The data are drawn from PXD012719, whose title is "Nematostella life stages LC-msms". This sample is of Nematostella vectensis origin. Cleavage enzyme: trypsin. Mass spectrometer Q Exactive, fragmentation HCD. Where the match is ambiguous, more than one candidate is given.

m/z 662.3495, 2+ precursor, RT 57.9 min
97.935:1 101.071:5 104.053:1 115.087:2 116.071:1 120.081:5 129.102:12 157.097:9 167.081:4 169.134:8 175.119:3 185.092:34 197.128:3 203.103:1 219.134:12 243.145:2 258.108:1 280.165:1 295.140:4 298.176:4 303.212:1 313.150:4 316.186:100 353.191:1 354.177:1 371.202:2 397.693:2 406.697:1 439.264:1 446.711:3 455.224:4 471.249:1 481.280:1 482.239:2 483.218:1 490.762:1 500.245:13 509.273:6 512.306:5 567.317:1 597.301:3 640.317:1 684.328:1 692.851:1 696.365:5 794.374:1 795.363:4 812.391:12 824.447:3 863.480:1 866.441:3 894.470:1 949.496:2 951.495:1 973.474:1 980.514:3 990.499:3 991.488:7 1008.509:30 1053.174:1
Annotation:
| m/z | ion |
|---|---|
| 219.134 | y2 +SL |
| 316.186 | y3 +P |
| 512.306 | y5 +PV |
| 824.447 | y8 +PSQ |
| 243.145 | b3 +GGK |
| 371.202 | b4 +Q |
| 500.245 | b5 +E |
| 597.301 | b6 +P |
| 684.328 | b7 +S |
| 812.391 | b8 +Q |
| 406.697 | b8(2+) |
| 455.224 | b9(2+) +P |
| 1008.509 | b10 +V |
| 298.176 | y3-H2O |
| 353.191 | b4-H2O |
| 354.177 | b4-NH3 |
| 482.239 | b5-H2O |
| 483.218 | b5-NH3 |
| 794.374 | b8-H2O |
| 795.363 | b8-NH3 |
| 397.693 | b8-H2O(2+) |
| 446.711 | b9-NH3(2+) |
| 990.499 | b10-H2O |
| 991.488 | b10-NH3 |
| 980.514 | a10 |
| 157.097 | int(PS-CO) |
| 167.081 | int(PS-H2O) |
| 169.134 | int(PV-CO) |
| 185.092 | int(PS) |
| 197.128 | int(PV) |
| 258.108 | int(QE) |
| 295.140 | int(PSQ-H2O) |
| 313.150 | int(PSQ) |
| 509.273 | int(PSQPV) |
| 101.071 | imm(Q) |
Proposed sequence: GGKQEPSQPVPSL, 0.99
Theoretical neutral mass: 1322.6830 Da
Precursor error: +1.1 ppm
Matched intensity: 85%
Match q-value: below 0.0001
From protein: 40S ribosomal protein S3 (NEMVEDRAFT_v1g158071, A7RFX1)
Measured neutral mass: 1322.684 Da
Order not shown by the fragments: G1-K3, S12-L13